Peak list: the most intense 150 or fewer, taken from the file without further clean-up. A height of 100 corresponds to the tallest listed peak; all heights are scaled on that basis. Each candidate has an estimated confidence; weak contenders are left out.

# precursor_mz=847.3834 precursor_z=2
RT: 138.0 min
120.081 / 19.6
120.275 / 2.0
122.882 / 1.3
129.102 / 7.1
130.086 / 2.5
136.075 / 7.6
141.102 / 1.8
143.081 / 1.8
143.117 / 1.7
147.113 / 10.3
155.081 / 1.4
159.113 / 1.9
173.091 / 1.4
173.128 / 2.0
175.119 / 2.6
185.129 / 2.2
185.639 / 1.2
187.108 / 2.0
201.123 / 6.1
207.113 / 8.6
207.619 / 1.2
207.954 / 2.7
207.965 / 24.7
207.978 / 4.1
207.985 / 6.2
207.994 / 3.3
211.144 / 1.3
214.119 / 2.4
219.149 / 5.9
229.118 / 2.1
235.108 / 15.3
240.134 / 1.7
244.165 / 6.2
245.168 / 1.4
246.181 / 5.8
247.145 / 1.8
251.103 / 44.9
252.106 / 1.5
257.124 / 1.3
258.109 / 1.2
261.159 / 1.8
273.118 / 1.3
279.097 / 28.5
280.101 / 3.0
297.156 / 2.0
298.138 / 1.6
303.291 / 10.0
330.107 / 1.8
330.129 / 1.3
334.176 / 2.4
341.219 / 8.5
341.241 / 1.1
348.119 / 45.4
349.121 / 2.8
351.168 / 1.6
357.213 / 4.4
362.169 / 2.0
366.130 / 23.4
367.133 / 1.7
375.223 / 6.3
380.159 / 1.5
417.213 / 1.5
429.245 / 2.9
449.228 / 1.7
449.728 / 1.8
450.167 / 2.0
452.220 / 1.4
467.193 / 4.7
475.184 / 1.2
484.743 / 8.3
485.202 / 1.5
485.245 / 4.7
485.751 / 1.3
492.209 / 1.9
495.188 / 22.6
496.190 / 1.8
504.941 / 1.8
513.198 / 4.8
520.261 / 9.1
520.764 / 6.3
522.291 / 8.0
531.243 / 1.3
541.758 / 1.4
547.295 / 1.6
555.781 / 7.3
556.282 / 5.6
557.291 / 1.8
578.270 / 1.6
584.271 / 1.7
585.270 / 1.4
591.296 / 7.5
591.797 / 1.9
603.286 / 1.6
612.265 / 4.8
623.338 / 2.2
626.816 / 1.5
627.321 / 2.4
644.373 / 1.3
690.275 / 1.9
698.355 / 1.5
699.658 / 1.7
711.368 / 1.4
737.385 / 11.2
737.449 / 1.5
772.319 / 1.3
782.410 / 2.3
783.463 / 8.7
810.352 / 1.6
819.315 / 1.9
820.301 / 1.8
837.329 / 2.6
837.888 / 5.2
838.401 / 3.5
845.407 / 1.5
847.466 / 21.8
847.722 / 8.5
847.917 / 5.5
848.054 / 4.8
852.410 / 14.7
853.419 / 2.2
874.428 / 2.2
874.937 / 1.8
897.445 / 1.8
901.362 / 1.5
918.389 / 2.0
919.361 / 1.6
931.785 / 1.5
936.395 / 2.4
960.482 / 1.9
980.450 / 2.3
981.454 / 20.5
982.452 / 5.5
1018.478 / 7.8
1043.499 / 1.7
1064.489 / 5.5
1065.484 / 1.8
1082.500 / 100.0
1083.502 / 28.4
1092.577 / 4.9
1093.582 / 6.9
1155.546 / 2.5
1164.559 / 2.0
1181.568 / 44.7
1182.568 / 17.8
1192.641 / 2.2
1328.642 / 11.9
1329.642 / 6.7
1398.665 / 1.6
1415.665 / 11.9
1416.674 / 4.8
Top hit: DYSFVTEDNTFEVK (0.99)
Molecular formula: C76H108N16O28
Calculated mass: 1692.7519 Da
Cleavages seen: 12 of 13
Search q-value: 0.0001
From protein: Tyrosine-protein phosphatase non-receptor type 13 (Ptpn13, Q64512)
Location: 1480-1493
Observed mass: 1692.752 Da
Residues the ladder does not order: D1-Y2
Fragment assignments:
120.081	immonium F
129.102	y1-H2O
130.086	y1-NH3
136.075	immonium Y
147.113	y1
173.128	internal-VT-CO
201.123	internal-VT
207.113	internal-SF-CO
219.149	internal-FV-CO
229.118	internal-EV
235.108	internal-SF
246.181	y2
247.145	internal-FV
251.103	a2
252.106	a2 isotope
279.097	b2
280.101	b2 isotope
334.176	internal-SFV
348.119	b3-H2O
349.121	b3-H2O isotope
357.213	y3-H2O
366.130	b3
367.133	b3 isotope
375.223	y3
485.202	a4
492.209	internal-NTFE
495.188	b4-H2O
496.190	b4-H2O isotope
513.198	b4
522.291	y4
541.758	y9++
584.271	a5
612.265	b5
623.338	y5
737.385	y6
852.410	y7
853.419	y7 isotope
981.454	y8
982.452	y8 isotope
1064.489	y9-H2O
1065.484	y9-H2O isotope
1082.500	y9
1083.502	y9 isotope
1181.568	y10
1182.568	y10 isotope
1328.642	y11
1329.642	y11 isotope
1415.665	y12
1416.674	y12 isotope

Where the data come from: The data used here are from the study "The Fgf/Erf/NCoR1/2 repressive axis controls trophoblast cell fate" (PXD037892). The sample material stems from Mus musculus. Sample details: strain: TSGFP trophoblast stem cell line; material: trophoblast stem cells; genotype: Tbl1x-3xFlag overexpression; treatment: PD0325901; dose: 3 µM; extract: anti-FLAG co-immunoprecipitation of nuclear extract, on-bead digest; method: Q Exactive HF. Peptides were generated by digestion with trypsin. Peptides were fragmented with HCD.